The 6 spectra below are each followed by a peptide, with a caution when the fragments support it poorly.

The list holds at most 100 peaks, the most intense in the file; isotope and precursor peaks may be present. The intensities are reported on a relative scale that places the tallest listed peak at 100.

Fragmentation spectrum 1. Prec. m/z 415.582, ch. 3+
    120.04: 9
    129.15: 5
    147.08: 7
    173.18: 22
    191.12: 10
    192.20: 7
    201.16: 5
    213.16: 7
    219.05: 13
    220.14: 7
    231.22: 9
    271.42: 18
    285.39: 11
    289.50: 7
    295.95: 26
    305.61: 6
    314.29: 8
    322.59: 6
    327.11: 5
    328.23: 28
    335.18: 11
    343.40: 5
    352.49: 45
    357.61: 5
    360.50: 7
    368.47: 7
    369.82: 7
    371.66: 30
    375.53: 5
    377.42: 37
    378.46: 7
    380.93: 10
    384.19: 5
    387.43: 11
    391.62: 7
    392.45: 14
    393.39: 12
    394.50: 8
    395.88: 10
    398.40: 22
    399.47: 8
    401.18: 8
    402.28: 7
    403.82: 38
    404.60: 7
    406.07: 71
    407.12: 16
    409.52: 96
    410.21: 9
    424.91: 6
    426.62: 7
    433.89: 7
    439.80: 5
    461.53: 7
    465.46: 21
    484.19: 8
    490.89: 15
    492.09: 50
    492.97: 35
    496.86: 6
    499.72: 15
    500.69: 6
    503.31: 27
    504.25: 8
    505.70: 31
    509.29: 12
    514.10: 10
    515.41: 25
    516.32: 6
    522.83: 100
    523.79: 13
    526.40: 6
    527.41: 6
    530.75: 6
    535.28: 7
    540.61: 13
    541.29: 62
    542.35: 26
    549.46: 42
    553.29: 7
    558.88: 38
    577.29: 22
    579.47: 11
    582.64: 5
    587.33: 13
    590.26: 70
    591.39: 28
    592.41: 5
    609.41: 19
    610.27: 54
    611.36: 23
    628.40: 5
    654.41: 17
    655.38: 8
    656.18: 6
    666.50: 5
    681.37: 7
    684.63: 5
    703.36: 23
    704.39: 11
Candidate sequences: {"KGLLEISQEVK isolated at M+1": 0.90}
PTMs: none
Matched intensity: 31%
Ions assigned: y1 147.08, b5 2+ 271.42, y5 2+ 295.95, y6 2+ 352.49, p-H2O 3+ 409.52, b9 2+ 499.72, y4 503.31, y4 isotope 504.25, b5 541.29, b5 isotope 542.35, b10 2+ 549.46, y5 590.26, y5 isotope 591.39, b6 654.41, b6 isotope 655.38, y6 703.36, y6 isotope 704.39

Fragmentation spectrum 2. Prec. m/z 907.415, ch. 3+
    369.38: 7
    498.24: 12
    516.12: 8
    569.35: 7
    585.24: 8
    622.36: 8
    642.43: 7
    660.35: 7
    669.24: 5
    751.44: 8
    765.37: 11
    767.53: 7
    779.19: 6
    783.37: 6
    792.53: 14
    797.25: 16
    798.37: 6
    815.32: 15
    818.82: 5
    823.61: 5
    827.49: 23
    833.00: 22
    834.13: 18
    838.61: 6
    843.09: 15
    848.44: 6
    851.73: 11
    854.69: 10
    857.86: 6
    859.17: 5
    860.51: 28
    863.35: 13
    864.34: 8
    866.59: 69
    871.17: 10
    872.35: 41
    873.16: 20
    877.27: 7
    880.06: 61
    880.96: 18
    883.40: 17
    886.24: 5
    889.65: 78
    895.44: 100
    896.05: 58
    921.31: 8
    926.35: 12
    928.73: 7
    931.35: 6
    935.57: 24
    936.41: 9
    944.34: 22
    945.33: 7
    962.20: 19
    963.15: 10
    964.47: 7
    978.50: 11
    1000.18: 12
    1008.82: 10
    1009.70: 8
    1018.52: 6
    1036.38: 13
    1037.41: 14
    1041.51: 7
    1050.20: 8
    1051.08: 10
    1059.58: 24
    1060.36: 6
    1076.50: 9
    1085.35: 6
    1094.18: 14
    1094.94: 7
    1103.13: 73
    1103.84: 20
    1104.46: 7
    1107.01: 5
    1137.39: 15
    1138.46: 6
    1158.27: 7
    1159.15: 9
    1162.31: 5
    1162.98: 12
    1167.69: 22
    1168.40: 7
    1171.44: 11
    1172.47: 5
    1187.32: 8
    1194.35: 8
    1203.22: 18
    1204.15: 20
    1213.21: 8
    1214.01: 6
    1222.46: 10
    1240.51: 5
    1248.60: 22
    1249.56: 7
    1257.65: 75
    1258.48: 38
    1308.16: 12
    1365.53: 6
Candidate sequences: {"EGEAESTEEPKPVAETN(deam)GVKEETATS": 0.98}
PTMs: deamidation on N17
Matched intensity: 35%
Ions assigned: b5 516.12, y13 2+ 669.24, y7 765.37, y15 2+ 767.53, b15 2+ 792.53, b8-H2O or b23 3+ 815.32, b16 2+ 843.09, b25 3+ 872.35, y17 2+ 880.06, y9 921.31, y18 2+ or b9-H2O 944.34, b9 962.20, b9 isotope 963.15, b19 2+ 978.50, y19 2+ 1008.82, y10 1036.38, y20 2+ 1059.58, y21 2+ 1103.13, b21 2+ 1107.01, y11 1137.39, y11 isotope 1138.46, y22 2+ 1167.69, b22 2+ 1171.44, b11 1187.32, y23 2+ 1203.22, b23 2+ 1222.46, b24 2+ 1257.65, b25 2+ 1308.16, b13-H2O 1365.53

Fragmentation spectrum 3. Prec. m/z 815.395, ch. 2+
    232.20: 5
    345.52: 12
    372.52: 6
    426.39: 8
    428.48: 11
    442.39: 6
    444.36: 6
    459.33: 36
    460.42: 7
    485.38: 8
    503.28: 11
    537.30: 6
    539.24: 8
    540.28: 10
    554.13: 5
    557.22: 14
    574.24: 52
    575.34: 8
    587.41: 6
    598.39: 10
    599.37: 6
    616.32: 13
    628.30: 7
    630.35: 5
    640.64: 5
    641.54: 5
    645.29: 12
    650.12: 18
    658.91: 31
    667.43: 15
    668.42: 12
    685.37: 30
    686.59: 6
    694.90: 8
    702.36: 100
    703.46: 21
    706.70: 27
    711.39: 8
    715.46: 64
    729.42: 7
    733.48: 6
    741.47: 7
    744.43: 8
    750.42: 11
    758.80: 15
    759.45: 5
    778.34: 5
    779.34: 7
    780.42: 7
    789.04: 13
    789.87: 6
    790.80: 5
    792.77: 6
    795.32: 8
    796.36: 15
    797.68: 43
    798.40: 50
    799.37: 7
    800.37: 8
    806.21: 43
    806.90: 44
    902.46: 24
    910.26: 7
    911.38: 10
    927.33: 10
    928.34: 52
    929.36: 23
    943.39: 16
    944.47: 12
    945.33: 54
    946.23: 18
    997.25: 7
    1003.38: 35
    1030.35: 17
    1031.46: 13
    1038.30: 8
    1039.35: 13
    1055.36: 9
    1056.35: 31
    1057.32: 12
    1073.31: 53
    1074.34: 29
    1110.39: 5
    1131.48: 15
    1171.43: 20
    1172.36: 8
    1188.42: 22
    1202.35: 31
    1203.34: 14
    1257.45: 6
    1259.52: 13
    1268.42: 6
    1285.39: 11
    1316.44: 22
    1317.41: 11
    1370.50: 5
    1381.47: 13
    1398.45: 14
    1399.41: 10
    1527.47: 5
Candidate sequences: {"ISLNEQQN(deam)GADNLGR": 0.98}
PTMs: deamidation on N8
Matched intensity: 62%
Ions assigned: y2 232.20, y4 459.33, y4 isotope 460.42, y10 2+ 537.30, b5-H2O 539.24, b5-NH3 540.28, b5 557.22, y5 574.24, y5 isotope 575.34, y6-NH3 628.30, y6 645.29, y12 2+ 658.91, b6-H2O 667.43, b6 685.37, y7 702.36, y7 isotope 703.46, y13 2+ 715.46, y14 2+ 758.80, b7-H2O 795.32, b7-NH3 796.36, y8-NH3 800.37, p-H2O 2+ 806.21, b8-H2O 910.26, b8-NH3 911.38, y9-H2O 927.33, b8 928.34, b8 isotope 929.36, y9 945.33, y9 isotope 946.23, b10-H2O 1038.30, b10-NH3 1039.35, y10-H2O 1055.36, b10 1056.35, b10 isotope 1057.32, y10 1073.31, y10 isotope 1074.34, b11 1171.43, b11 isotope 1172.36, y11 1202.35, y11 isotope 1203.34, a12 1257.45, b12-NH3 1268.42, b12 1285.39, y12 1316.44, y12 isotope 1317.41, a13 1370.50, b13-NH3 1381.47, b13 1398.45, b13 isotope 1399.41

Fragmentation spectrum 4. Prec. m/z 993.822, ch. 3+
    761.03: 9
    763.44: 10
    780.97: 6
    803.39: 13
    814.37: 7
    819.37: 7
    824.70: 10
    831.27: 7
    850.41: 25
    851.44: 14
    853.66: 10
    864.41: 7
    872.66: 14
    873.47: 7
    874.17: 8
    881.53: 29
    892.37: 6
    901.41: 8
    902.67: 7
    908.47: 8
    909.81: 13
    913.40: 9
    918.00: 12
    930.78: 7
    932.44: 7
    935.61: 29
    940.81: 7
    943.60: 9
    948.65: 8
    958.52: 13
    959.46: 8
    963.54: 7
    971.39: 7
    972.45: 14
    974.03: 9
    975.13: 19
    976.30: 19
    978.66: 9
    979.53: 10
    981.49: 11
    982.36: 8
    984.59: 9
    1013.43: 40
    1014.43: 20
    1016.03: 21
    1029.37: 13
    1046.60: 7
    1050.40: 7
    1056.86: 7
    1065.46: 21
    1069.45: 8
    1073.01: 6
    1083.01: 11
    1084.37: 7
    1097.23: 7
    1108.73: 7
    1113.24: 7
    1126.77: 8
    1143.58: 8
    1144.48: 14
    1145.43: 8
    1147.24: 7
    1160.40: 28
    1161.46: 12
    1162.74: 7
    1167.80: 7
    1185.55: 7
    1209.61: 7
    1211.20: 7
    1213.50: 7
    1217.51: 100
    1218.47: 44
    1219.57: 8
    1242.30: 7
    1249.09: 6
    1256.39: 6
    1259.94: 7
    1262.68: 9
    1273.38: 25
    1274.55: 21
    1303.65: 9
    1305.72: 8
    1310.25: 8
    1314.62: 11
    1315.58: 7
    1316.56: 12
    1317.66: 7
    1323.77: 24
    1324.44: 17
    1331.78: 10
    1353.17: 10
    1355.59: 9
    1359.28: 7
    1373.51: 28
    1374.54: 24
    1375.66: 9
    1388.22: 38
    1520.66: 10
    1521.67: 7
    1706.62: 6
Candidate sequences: {"SEVKQDLN(deam)DMIGQFGVGFYSAFLVADK": 0.50, "SEVKQDLNDMIGQFGVGFYSAFLVADK isolated at M+1": 0.30, "SEVKQ(deam)DLNDMIGQFGVGFYSAFLVADK": 0.05}
The 1 Da shift has two readings: isotope or deamidation.
Ions assigned, taking the likeliest candidate: y14 2+ 761.03, y7 763.44, y15 2+ 824.70, y8 850.41, y8 isotope 851.44, y16 2+ 853.66, y17 2+ 909.81, y9 1013.43, y9 isotope 1014.43, b19 2+ 1065.46, b21 2+ or b10-NH3 1144.48, y10 1160.40, y11 1217.51, y11 isotope 1218.47, y12 1316.56, y12 isotope 1317.66, y14 1520.66, y14 isotope 1521.67

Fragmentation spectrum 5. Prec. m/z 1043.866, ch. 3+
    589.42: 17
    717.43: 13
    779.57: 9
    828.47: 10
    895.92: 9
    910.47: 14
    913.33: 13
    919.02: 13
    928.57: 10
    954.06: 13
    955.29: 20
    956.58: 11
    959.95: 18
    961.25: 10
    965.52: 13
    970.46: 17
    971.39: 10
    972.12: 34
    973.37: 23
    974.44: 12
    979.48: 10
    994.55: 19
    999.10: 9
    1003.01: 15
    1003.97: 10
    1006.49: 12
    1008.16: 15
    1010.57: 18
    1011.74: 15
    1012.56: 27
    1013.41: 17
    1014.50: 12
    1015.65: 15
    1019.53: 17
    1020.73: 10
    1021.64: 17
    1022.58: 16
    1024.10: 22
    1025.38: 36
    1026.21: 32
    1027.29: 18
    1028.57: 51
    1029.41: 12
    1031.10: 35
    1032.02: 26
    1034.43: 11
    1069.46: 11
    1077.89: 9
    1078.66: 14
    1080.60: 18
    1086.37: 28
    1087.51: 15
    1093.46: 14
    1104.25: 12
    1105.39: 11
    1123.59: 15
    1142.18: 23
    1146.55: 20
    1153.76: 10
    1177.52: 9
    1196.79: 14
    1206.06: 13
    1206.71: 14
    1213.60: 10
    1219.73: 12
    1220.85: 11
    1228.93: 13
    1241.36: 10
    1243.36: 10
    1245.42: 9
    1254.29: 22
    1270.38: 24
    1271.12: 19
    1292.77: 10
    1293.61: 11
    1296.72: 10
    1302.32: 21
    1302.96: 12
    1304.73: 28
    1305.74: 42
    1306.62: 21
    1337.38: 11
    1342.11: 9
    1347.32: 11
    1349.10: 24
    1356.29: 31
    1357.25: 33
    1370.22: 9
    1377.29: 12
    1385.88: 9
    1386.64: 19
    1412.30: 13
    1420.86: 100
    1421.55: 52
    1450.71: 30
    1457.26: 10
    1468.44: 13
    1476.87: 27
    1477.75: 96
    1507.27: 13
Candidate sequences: {"EMLPSLPDEKIDMLAATSVLQQQATEIR isolated at M+2": 0.85, "EMLPSLPDEKIDMLAATSVLQQ(deam)QATEIR isolated at M+1": 0.10}
The 1 Da shift has two readings: isotope or deamidation.
PTMs: none
Matched intensity: 22%
Ions assigned, taking the likeliest candidate: y5 589.42, y6 717.43, b17 2+ 928.57, b18 2+ 972.12, y8 973.37, y8 isotope 974.44, b19 2+ 1021.64, y9 1086.37, y9 isotope 1087.51, b21 2+ 1142.18, b22 2+ 1206.06, b23 2+ 1270.38, b24 2+ 1305.74, b25 2+ 1356.29, b26 2+ 1420.86

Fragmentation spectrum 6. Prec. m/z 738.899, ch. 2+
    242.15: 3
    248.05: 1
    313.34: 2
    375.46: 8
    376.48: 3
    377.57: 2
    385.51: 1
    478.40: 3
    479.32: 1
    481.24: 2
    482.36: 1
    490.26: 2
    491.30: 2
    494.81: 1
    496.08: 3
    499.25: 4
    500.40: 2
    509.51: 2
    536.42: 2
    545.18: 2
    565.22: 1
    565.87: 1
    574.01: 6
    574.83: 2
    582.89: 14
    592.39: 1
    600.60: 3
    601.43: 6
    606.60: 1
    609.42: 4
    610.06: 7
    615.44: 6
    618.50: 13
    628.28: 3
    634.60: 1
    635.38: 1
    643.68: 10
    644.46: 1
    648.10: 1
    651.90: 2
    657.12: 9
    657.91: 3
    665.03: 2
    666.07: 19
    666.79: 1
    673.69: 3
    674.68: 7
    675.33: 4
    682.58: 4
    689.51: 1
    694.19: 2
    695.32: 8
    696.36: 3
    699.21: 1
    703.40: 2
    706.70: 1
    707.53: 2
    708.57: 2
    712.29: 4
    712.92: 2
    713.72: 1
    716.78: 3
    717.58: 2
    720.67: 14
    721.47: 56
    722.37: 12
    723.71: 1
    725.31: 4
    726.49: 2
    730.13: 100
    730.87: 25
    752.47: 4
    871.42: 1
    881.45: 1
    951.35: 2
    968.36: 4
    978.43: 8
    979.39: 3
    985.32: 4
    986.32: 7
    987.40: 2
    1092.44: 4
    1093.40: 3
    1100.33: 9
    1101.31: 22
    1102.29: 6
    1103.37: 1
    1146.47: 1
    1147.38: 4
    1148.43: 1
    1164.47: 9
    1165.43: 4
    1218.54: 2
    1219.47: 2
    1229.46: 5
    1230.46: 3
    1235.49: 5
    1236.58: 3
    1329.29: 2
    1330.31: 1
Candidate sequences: {"IQAPVSRPENHTK": 0.99}
PTMs: none
Matched intensity: 45%
Termini: one end was not made by the enzyme
Ions assigned: b2 242.15, y4 499.25, y4 isotope 500.40, y10 2+ 582.89, y11 2+ 618.50, y5 628.28, b12 2+ 666.07, y6 725.31, y6 isotope 726.49, p-H2O 2+ 730.13, p-NH3 2+ 730.87, b7 752.47, y8 968.36, b9 978.43, b9 isotope 979.39, b10 1092.44, b10 isotope 1093.40, y10-NH3 1147.38, y10-NH3 isotope 1148.43, y10 1164.47, y10 isotope 1165.43, y11-NH3 1218.54, y11-NH3 isotope 1219.47, b11 1229.46, b11 isotope 1230.46, y11 1235.49, y11 isotope 1236.58

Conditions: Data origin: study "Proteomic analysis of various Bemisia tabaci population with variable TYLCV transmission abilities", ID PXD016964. Biological source: Bemisia tabaci. Whole-body proteomes of nine laboratory-reared whitefly populations from two cryptic species (MEAM1 and MED) differing in their ability to transmit Tomato yellow leaf curl virus were compared. The aim was to find insect and bacterial symbiont proteins associated with efficient virus transmission, with three biological and three technical replicates per population. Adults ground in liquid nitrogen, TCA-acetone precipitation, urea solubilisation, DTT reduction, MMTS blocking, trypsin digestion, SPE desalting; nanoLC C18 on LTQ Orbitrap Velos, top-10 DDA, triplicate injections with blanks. Experimental condition: material: whole adult insects; medium: cotton seedlings. Peptides were produced with trypsin as the protease. Instrument | LTQ Orbitrap Velos. Fragments were measured at unit resolution, so match them within 0.5 m/z.